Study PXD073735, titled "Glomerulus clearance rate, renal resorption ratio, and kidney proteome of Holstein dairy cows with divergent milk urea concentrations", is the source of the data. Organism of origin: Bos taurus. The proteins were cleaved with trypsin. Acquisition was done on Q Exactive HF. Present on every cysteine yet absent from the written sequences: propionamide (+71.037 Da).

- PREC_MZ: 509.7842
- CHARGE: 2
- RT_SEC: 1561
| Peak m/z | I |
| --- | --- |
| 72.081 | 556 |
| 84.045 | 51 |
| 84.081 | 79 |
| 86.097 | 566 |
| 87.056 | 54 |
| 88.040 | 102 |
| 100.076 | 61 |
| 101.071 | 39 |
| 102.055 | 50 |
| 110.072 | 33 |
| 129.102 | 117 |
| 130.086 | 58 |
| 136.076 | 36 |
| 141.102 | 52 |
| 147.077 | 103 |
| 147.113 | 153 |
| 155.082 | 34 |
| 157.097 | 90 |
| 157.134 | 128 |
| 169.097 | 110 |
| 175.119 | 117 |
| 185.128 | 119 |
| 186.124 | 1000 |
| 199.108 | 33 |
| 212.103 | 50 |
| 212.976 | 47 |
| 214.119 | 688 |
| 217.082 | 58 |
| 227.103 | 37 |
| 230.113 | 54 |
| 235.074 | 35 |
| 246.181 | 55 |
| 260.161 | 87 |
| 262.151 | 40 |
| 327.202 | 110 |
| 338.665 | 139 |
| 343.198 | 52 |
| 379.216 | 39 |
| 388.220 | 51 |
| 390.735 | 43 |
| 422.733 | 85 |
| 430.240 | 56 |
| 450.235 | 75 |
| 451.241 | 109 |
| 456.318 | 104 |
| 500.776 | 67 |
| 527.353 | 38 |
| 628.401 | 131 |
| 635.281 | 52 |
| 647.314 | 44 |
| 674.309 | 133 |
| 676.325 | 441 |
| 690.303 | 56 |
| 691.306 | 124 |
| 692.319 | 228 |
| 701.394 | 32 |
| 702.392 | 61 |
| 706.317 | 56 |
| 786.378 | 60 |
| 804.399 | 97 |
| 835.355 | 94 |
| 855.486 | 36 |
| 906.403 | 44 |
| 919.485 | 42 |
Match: VGSM[Oxidation]TAPLVK
How sure: very strong, 99%
Theoretical neutral mass: 1017.5529 Da
Intensity explained: 31%
Order not shown by the fragments: P7-L8
Peaks accounted for: 86.097 = immonium L/I, 72.081 = immonium V, 147.113 = y1, 628.401 = y6, 129.102 = a2, 451.241 = y9-H2O^2+, 456.318 = y4, 157.097 = b2, 422.733 = y8-H2O^2+, 84.081 = immonium K-NH3, 500.776 = precursor-H2O^2+, 130.086 = y1-NH3, 246.181 = y2, 388.220 = y7^2+, 919.485 = y9, 379.216 = y7-H2O^2+, 527.353 = y5, 855.486 = y9-CH4SO